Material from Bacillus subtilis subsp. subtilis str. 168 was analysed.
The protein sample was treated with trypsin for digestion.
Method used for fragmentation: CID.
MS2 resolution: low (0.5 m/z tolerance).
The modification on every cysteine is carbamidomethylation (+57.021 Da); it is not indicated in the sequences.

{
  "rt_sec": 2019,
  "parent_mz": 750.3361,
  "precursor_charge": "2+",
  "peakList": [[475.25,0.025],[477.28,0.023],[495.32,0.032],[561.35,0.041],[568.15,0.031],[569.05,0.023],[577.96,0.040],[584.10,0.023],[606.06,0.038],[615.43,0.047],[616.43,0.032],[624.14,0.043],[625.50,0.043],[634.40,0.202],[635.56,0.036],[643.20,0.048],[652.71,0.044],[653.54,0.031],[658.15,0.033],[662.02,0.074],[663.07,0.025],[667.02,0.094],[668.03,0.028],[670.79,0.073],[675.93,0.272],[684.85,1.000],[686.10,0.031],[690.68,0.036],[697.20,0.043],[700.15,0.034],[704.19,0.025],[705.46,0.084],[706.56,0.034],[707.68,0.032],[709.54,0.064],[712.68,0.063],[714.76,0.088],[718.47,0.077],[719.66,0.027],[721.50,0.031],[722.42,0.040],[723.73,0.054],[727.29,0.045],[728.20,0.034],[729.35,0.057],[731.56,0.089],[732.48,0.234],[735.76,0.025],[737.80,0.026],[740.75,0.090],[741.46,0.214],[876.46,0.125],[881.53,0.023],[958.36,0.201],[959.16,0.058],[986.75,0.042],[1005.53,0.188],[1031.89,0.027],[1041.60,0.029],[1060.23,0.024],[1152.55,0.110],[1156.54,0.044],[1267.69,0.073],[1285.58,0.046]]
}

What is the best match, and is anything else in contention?
TLEDRNFEM(ox)DTL (almost certain, 99%)

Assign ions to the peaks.
y4-H2O 477.28
y4 495.32
b5 615.43
b10++ or y10-H2O++ 634.40
b11-H2O++ 675.93
b11++ 684.85
b6 729.35
p-H2O++ 741.46
b7 876.46
b8 1005.53
y8 1041.60
b9 1152.55
y9 1156.54
y10 1285.58

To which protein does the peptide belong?
Aspartate-semialdehyde dehydrogenase (asd, Q04797), residues 23 to 34.

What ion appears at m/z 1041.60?
You are looking at y8 at m/z 1041.60, which corresponds to the last 8 residues (RNFEMDTL), charge 1+.

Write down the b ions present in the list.
b5, b6, b7, b8, b9 and b11.